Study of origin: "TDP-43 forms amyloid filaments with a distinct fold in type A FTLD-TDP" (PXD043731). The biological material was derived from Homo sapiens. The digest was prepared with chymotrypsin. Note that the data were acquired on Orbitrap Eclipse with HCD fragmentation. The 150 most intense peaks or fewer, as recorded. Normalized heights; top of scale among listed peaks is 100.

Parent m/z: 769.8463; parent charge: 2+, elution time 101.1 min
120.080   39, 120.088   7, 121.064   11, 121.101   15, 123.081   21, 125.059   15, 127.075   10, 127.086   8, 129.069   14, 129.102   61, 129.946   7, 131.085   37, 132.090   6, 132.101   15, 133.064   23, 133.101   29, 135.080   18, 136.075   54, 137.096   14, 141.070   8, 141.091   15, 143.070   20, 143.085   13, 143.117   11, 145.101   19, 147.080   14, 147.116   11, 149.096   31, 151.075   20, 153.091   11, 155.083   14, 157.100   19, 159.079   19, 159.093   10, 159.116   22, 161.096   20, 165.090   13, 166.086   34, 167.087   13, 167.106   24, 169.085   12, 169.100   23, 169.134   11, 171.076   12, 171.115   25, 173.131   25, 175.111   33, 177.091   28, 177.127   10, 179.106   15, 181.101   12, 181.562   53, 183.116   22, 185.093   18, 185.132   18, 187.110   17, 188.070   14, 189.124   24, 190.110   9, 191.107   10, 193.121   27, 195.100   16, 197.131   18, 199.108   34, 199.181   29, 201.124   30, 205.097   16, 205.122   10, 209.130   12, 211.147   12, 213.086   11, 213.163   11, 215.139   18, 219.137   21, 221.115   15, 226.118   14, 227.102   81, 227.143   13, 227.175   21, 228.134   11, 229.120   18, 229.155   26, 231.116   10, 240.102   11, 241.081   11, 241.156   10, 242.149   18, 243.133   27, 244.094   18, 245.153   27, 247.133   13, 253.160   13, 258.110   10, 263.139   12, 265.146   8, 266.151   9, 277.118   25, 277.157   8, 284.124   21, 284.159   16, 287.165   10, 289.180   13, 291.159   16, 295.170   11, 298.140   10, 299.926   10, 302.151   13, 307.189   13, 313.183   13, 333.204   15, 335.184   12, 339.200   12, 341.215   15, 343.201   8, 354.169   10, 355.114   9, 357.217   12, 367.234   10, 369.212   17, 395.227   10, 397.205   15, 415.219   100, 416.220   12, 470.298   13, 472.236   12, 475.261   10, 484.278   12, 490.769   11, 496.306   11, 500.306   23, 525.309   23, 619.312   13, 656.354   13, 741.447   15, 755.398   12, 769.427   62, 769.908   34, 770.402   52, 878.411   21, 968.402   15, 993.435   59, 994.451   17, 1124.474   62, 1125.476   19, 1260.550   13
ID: KDLDFMQDMPEGL
ID confidence: 0.99
Other candidates: nothing close
Error: -0.8 ppm; Bonds covered: 8 of 12; Species: Homo sapiens; Precursor neutral mass: 1537.678 Da; Order taken from the database: K1-L3, M6-Q7, P10-E11
Assignments: 120.080 = F immonium | 132.101 = y1+ | 171.115 = y2-H2O+ | 189.124 = y2+ | 226.118 = b2-H2O+ | 227.102 = b2-NH3+ | 284.124 = internal-PEG | 339.200 = b3-H2O+ | 357.217 = b3+ | 397.205 = y4-H2O+ | 415.219 = y4+ | 416.220 = y4+ iso1 | 472.236 = b4+ | 619.312 = b5+ | 878.411 = b7+ | 993.435 = b8+ | 1124.474 = b9+ | 1125.476 = b9+ iso1